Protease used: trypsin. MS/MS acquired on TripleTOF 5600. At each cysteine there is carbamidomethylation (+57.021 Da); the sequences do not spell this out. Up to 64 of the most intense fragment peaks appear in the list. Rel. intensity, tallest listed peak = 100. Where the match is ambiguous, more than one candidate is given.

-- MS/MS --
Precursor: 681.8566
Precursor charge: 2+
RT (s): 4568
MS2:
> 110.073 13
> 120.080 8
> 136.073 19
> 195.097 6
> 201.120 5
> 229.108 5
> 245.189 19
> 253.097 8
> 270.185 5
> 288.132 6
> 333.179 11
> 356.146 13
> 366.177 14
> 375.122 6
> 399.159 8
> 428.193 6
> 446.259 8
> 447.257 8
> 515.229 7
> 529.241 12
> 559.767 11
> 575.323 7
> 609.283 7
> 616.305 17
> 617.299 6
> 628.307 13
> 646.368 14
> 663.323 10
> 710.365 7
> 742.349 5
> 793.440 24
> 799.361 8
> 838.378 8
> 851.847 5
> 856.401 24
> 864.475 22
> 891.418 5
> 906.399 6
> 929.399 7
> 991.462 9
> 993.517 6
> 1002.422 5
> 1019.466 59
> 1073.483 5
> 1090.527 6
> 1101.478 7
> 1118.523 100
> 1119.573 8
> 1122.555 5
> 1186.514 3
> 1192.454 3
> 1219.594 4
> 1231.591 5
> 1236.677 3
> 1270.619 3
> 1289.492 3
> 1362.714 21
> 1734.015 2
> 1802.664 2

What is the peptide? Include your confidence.
1. IHDYVGNGYVIL - 98%

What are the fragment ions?
245.189 -> y2 +IL; 366.177 -> b3 +IHD; 529.241 -> b4 +Y; 628.307 -> b5 +V; 799.361 -> b7 +GN; 856.401 -> b8 +G; 1019.466 -> b9 +Y; 1118.523 -> b10 +V; 559.767 -> b10^2+; 1231.591 -> b11 +I; 616.305 -> b11^2+; 838.378 -> b8-H2O; 1002.422 -> b9-NH3; 1101.478 -> b10-NH3; 991.462 -> a9; 1090.527 -> a10; 1362.714 -> p; 110.073 -> immonium H; 136.073 -> immonium Y

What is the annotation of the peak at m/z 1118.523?
m/z 1118.523 represents b10, namely the first 10 residues (IHDYVGNGYV), charge 1+.

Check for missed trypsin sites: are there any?
Zero.

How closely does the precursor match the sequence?
The theoretical m/z is 681.8563, which gives an error of +0.5 ppm.

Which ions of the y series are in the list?
y2.